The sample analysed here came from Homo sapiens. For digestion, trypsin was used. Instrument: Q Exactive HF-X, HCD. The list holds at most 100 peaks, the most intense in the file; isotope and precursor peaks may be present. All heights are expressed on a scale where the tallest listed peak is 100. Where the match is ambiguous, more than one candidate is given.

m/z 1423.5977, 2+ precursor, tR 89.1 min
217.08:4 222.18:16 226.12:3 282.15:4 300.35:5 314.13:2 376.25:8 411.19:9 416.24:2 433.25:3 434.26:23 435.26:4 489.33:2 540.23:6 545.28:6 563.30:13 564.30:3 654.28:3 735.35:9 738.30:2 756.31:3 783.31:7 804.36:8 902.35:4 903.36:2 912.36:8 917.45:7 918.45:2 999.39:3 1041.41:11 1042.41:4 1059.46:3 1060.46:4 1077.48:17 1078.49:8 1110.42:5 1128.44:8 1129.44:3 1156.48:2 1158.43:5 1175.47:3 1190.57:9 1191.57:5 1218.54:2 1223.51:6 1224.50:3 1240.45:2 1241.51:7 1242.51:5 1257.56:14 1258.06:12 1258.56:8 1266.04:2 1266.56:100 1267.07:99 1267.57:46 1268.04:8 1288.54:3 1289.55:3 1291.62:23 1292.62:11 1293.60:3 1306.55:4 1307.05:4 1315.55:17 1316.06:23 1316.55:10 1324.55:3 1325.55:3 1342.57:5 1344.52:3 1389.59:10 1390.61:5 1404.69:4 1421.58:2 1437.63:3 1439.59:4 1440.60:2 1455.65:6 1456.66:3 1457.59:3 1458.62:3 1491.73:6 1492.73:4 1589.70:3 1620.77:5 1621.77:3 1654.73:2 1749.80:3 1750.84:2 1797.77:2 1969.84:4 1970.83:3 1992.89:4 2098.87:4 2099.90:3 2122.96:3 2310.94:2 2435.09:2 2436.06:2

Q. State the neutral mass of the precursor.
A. 2845.181 Da, which is the difference m/z − 1.00728 multiplied by 2.

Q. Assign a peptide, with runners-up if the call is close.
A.
1. SEPPSEENEEESITLC[+57.0215]LS[+79.9663]GDEPDAK[+4.0251] [firm]

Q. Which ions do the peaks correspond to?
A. 217.08: b2; 222.18: y2; 282.15: internal-PPS; 314.13: b3; 411.19: b4; 416.24: y4-H2O; 434.26: y4; 435.26: y4 M+1; 540.23: internal-PPSEE; 545.28: y5-H2O; 563.30: y5; 564.30: y5 M+1; 654.28: internal-PPSEEN; 735.35: y7; 738.30: b7-H2O; 756.31: b7; 804.36: y8-H3PO4; 902.35: y8; 903.36: y8 M+1; 917.45: y9-H3PO4; 918.45: y9-H3PO4 M+1; 999.39: b9; 1077.48: y10-H3PO4; 1078.49: y10-H3PO4 M+1; 1110.42: b10-H2O; 1128.44: b10; 1129.44: b10 M+1; 1158.43: y10-NH3; 1175.47: y10; 1190.57: y11-H3PO4; 1191.57: y11-H3PO4 M+1; 1240.45: b11-NH3; 1266.56: y23-H3PO4++; 1267.07: y23-H3PO4++ M+1; 1267.57: y23-H3PO4++ M+2; 1288.54: y11; 1289.55: y11 M+1; 1291.62: y12-H3PO4; 1292.62: y12-H3PO4 M+1; 1306.55: y23-H2O++; 1307.05: y23-H2O++ M+1; 1315.55: y23++; 1316.06: y23++ M+1; 1316.55: y23++ M+2; 1344.52: b12; 1389.59: y12; 1390.61: y12 M+1; 1404.69: y13-H3PO4; 1439.59: b13-H2O; 1440.60: b13-H2O M+1; 1457.59: b13; 1491.73: y14-H3PO4; 1492.73: y14-H3PO4 M+1; 1589.70: y14; 1620.77: y15-H3PO4; 1621.77: y15-H3PO4 M+1; 1749.80: y16-H3PO4; 1992.89: y18-H3PO4; 2435.09: y22-H3PO4